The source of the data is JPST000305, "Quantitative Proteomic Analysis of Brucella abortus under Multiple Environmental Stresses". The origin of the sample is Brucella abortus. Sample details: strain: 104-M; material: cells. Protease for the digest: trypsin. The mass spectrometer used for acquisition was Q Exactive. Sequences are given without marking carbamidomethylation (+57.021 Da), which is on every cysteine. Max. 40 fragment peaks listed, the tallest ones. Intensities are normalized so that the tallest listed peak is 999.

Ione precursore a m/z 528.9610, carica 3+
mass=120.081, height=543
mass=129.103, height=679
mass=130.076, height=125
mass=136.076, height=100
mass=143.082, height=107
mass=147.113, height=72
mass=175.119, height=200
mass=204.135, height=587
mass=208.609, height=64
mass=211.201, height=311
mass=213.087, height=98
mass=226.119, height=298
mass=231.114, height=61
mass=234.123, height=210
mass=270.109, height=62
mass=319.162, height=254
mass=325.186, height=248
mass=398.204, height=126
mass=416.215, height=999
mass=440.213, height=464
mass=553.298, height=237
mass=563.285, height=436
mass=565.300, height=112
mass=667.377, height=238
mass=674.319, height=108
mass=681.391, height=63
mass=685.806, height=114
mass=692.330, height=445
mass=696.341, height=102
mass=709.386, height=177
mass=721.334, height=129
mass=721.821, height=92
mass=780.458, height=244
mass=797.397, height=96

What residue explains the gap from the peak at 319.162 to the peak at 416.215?
The observed gap, 97.053, agrees with the residue mass of proline (P), 97.053.

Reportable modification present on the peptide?
None.

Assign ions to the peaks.
147.113 [y(1)]; 204.135 [y(2)]; 319.162 [y(3)]; 416.215 [y(4)]; 208.609 [y(4)++]; 563.285 [y(5)]; 692.330 [y(6)]; 667.377 [b(6)]; 780.458 [b(7)]; 129.103 [y(1)-H2O]; 398.204 [y(4)-H2O]; 674.319 [y(6)-H2O]; 325.186 [b(6)-H2O++]; 213.087 [internal-PD]; 226.119 [internal-PQ]; 270.109 [internal-PDG]; 440.213 [internal-PQVD]; 553.298 [internal-PQVDL]; 120.081 [imm(F)]

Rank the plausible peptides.
VKPQVDLIEFPDGK
Certainty: 0.99
Runners-up: -

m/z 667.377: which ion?
m/z 667.377 is identified as b(6), representing the first 6 residues (VKPQVD), charge 1+.